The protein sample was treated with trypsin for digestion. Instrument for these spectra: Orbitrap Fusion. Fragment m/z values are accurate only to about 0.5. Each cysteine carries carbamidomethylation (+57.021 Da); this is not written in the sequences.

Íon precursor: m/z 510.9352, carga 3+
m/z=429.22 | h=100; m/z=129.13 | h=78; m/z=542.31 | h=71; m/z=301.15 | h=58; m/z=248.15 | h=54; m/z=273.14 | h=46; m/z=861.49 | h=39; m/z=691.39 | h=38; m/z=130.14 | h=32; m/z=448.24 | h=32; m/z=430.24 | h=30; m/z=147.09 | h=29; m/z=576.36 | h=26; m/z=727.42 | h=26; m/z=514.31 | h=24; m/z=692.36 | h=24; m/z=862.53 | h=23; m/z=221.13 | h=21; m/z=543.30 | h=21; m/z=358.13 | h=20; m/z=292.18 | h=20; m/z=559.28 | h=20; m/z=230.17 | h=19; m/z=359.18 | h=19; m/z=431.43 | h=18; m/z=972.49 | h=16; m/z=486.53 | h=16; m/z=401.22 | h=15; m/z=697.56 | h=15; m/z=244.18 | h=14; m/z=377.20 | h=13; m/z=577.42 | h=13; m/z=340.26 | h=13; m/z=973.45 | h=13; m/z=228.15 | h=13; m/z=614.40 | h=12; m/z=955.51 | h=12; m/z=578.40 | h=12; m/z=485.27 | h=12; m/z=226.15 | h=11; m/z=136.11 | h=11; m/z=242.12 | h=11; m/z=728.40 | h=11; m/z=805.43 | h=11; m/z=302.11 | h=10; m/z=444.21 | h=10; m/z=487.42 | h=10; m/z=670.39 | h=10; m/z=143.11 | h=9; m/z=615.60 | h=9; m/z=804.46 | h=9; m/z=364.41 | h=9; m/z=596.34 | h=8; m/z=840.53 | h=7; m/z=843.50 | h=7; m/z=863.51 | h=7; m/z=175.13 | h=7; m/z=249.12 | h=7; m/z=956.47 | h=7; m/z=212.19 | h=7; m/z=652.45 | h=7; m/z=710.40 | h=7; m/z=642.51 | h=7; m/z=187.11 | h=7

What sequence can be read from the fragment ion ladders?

Precursor m/z 510.9352 at 3+ works out to 1529.784 Da neutral mass.

Series: y; read from: C-terminus; start: water plus a proton (19.018):
y1 147.09: +128.07 = K/Q
y2 248.15: +101.06 = T
y3 377.20: +129.05 = E
y4 448.24: +71.04 = A
y5 576.36: +128.12 = K/Q
y6 691.39: +115.03 = D
y7 804.46: +113.07 = L/I
y8 861.49: +57.03 = G
Subtracting the last y ion from MH+: 669.30 = a gap of unknown composition

For the b series, read from the N-terminus and start from a proton (1.007):
b2 301.15: +300.14 = possibly H + Y, or N + W (order not shown)
b3 358.13: +56.98 = G
b4 429.22: +71.09 = A
b6 670.39: +241.17 = possibly K/Q + L/I (order not shown)
b7 727.42: +57.03 = G
b8 840.53: +113.11 = L/I
b9 955.51: +114.98 = D

What the steps support is [300.14]GA[241.17]GLD(K/Q)AET(K/Q); they leave the rest open. Read L as L or I.

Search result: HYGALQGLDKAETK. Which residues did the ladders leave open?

Gap 300.14 -> HY (300.122)
Gap 241.17 -> LQ (241.143)
Whole peptide: calculated 1529.784 Da, measured 1529.784.

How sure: 0.99
Fragment assignments:
- y1-H2O, 129.13
- Y immonium, 136.11
- y1, 147.09
- y2-H2O, 230.17
- y2, 248.15
- a2, 273.14
- b2, 301.15
- b3-H2O, 340.26
- b3, 358.13
- b7++, 364.41
- y3, 377.20
- a4, 401.22
- b4, 429.22
- y4, 448.24
- a5, 514.31
- b5 or b10++, 542.31
- y5-NH3, 559.28
- y5, 576.36
- y5 isotope, 577.42
- b12++, 642.51
- b6-H2O, 652.45
- b6, 670.39
- y6, 691.39
- y13++, 697.56
- b7-NH3, 710.40
- b7, 727.42
- b7 isotope, 728.40
- y7, 804.46
- b8, 840.53
- y8-H2O, 843.50
- y8, 861.49
- y8 isotope, 862.53
- b9, 955.51
- b9 isotope, 956.47
- y9-NH3, 972.49
- y9-NH3 isotope, 973.45